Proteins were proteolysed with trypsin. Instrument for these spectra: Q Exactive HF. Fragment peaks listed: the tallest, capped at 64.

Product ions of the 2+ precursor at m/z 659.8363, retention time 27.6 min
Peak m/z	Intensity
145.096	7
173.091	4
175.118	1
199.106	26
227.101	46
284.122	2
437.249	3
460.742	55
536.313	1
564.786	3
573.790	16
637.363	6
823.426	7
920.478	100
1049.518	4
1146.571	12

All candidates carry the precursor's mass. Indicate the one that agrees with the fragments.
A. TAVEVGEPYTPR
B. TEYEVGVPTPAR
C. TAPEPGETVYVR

TAPEPGETVYVR, choice C. Match counts for b and y ions: 4 for A, 1 for B and 11 for C.

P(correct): 0.99
Fragment matches: 175.118 (y1+), 437.249 (y3+), 536.313 (y4+), 637.363 (y5+), 823.426 (y7+), 920.478 (y8+), 460.742 (y8++), 1049.518 (y9+), 1146.571 (y10+), 573.790 (y10++), 173.091 (b2+), 564.786 (y10-H2O++), 145.096 (a2+), 199.106 (PE-CO internal), 227.101 (PE internal), 284.122 (EPG internal)